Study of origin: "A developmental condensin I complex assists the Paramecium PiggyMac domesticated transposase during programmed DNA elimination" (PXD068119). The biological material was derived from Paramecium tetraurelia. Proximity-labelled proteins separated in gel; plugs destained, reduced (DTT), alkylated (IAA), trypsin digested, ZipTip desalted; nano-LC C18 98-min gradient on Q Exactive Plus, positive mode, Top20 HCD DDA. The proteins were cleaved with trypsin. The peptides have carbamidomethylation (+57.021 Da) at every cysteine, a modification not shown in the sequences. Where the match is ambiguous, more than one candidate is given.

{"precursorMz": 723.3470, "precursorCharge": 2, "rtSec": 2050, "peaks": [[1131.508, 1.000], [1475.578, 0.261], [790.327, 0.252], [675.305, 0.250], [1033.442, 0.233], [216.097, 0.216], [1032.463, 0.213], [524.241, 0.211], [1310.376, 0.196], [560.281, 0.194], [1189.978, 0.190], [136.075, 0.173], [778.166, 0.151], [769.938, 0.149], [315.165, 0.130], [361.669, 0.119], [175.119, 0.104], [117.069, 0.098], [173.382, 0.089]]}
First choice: NTVVELDGDEQAR, very strong, 99%
Elemental formula: C58H96N18O25
Precursor mass error: +0.0 ppm
Intensity explained: 51%
Bond coverage: 6 of 12
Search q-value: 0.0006
From protein: Isocitrate dehydrogenase [NADP] (GSPATT00005218001, A0BPK2)
Location: 21-33
Species: Paramecium tetraurelia
Observed mass: 1444.679 Da
Annotated peaks: 175.119 = y1 | 675.305 = y6 | 790.327 = y7 | 1032.463 = y9 | 1131.508 = y10 | 216.097 = b2 | 315.165 = b3